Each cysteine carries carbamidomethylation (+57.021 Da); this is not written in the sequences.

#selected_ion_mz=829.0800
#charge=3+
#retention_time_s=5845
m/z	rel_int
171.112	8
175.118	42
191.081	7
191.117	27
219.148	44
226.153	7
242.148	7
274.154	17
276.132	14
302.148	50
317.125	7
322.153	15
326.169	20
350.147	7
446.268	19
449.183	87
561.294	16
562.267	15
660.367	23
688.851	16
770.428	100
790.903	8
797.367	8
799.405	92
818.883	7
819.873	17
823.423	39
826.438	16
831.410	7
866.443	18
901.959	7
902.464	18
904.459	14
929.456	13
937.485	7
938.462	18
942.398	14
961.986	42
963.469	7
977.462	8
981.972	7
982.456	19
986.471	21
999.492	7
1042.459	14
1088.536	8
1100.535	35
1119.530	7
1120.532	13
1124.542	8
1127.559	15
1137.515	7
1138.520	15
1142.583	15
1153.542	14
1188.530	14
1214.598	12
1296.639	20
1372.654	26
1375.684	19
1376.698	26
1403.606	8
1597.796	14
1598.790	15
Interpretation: [+43.0058]-FQMIPLDPKGTSQNDPNWVVR, 90%
PTMs: carbamylation on the N-terminus | Calculated mass: 2484.2220 Da | Precursor mass error: -1.5 ppm | Share of listed intensity explained: 32% | Organism: Homo sapiens | Precursor neutral mass: 2484.218 Da | Residues the ladder does not order: Q2-I4, P5-D7, P8-K9, G10-T11, N14-D15, P16-V20
Matched peaks: 175.118 (y1 +R), 770.428 (y6), 999.492 (y8 +ND), 1127.559 (y9 +Q), 1214.598 (y10 +S), 1372.654 (y12 +GT), 1597.796 (y14 +PK), 799.405 (y14++), 961.986 (y17++ +PLD), 191.081 (b1 +[+43.0058]-F), 904.459 (y16-H2O++), 326.169 (internal PLD), 1598.790 (y14 iso1)

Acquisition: The biological source of the sample is Homo sapiens. Experimental condition: material: monocyte culture supernatant (secretome); method: SDS-PAGE in-gel digest, nanoLC-MS/MS Q Exactive HCD, label-free. Digestion enzyme: trypsin. How were the ions fragmented? By HCD.